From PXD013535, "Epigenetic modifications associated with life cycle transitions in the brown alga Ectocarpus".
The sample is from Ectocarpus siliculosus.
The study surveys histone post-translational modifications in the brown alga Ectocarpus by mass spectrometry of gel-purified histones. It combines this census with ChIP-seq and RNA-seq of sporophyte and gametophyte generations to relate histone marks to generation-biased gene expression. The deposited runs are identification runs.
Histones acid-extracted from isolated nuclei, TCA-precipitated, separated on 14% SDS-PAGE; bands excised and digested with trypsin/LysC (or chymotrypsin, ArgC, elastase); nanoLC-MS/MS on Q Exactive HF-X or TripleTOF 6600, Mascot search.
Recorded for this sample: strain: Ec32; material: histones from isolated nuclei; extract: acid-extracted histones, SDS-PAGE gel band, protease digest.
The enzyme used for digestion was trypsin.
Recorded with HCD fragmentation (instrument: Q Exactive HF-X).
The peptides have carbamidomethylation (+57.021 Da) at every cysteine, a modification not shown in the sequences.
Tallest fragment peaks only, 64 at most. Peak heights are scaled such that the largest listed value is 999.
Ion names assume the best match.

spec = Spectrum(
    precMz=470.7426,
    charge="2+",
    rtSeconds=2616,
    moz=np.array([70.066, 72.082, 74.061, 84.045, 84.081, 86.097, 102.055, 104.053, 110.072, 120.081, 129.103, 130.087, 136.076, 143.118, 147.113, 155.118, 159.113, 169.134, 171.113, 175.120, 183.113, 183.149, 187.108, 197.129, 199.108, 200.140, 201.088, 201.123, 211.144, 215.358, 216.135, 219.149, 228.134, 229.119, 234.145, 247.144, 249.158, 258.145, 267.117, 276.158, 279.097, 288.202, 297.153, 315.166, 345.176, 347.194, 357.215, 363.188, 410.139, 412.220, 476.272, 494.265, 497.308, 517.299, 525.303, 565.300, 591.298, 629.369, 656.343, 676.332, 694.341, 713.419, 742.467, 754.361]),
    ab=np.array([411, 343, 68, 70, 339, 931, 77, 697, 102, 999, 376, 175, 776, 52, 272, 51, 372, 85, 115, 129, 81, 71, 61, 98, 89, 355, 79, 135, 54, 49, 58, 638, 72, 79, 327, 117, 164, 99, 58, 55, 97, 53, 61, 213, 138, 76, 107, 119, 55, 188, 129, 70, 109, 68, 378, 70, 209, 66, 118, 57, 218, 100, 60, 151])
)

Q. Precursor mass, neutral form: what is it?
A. Applying (m/z − 1.00728) × 2 yields 939.471 Da.

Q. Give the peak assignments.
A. y1+ (147.113), y2+ (276.158), y3+ (347.194), y4+ (494.265), y5+ (565.300), y6+ (694.341), b2+ (247.144), y1-H2O+ (129.103), y1-NH3+ (130.087), y2-H2O+ (258.145), y6-H2O+ (676.332), a2+ (219.149), imm(V) (72.082), imm(E-H2O) (84.045), imm(K-NH3) (84.081), imm(E) (102.055), imm(F) (120.081)

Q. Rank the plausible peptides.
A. FVEAFAEK - high
Likely also present: KGEPIMYDIESK (3+, m/z 470.57): y2+ (234.145), b3+ (315.166), y3+ (363.188), b4+ (412.220), y4+ (476.272), b5+ (525.303), y5+ (591.298), b6+ (656.343), y6+ (754.361)